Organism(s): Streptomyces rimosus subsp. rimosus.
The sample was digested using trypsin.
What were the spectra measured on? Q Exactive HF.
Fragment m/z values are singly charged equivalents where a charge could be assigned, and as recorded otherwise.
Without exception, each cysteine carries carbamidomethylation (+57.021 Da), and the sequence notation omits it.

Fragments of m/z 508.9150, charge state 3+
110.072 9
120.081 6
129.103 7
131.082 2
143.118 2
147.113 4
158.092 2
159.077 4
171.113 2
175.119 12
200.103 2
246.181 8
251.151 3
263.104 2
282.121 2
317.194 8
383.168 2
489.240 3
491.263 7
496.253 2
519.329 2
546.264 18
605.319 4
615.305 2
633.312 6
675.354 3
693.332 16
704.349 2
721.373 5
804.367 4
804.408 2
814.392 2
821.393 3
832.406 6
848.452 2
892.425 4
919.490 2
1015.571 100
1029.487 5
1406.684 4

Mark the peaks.
y1 +R (175.12), y3 +AA (317.19), y5 +GD (489.24), y6 +G (546.26), y7 +F (693.33), y8 +Q (821.39), y9 +A (892.43), y10 +H (1029.49), b2 +TG (159.08), b4 +SH (383.17), b5 +L (496.25), b6 +H (633.31), b7 +A (704.35), b8 +Q (832.41), y1-NH3 (158.09), y8-NH3 (804.37), b6-H2O (615.31), b8-H2O (814.39), a2 (131.08), a6 (605.32), a8 (804.41), internal AQ (200.10), internal HL (251.15), internal GSH (282.12), immonium H (110.07), immonium F (120.08)

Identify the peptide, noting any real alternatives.
TGSHLHAQFGGDAAR - 0.99

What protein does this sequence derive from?
Fatty acyl-CoA reductase (acr2, A0ABY3YXS5), residues 198 to 212.

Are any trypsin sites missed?
No missed sites.

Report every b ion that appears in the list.
b2, b4, b5, b6, b7 and b8.

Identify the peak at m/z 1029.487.
Peak at m/z 1029.487, assigned y10: the last 10 residues (HAQFGGDAAR), charge 1+.